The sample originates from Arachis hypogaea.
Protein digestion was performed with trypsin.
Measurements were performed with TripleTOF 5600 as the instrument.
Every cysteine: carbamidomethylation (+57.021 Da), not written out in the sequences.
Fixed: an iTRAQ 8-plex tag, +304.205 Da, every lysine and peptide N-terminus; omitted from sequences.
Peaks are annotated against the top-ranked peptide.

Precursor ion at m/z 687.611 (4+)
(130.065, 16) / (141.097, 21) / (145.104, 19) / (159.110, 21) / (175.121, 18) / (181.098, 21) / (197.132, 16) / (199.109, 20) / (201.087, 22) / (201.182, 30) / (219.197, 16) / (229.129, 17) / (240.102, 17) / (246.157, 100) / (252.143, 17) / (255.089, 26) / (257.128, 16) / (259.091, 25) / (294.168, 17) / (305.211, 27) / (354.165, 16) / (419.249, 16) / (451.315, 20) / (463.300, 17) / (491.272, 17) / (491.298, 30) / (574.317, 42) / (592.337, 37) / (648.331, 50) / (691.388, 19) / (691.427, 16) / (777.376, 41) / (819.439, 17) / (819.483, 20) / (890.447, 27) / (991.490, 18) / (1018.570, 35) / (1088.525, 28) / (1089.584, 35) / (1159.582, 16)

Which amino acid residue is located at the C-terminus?
Arginine, symbol R.

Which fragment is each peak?
y1 175.12
y2 246.16
y3^2 181.10
y6 648.33
y7 777.38
y8 890.45
y9 991.49
y11 1159.58
b1 491.30
b2 592.34
b6 1018.57
b7 1089.58
y2-NH3 229.13
a1 463.30
int PT 199.11
int AE 201.09
intact tag 305.21

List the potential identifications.
WTVQQAAELSVAAPTIESSLDAR
Confidence in the match: secure

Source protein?
6-phosphogluconate dehydrogenase, decarboxylating (Ahy_A04g017421, A0A445DAZ1), residues 271 to 293; the same sequence is also encoded elsewhere (other genes: 1).

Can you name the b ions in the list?
b1, b2, b6 and b7.

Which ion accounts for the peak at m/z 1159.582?
Ion: y11. m/z: 1159.582. Corresponds to the last 11 residues (APTIESSLDAR), charge 1+.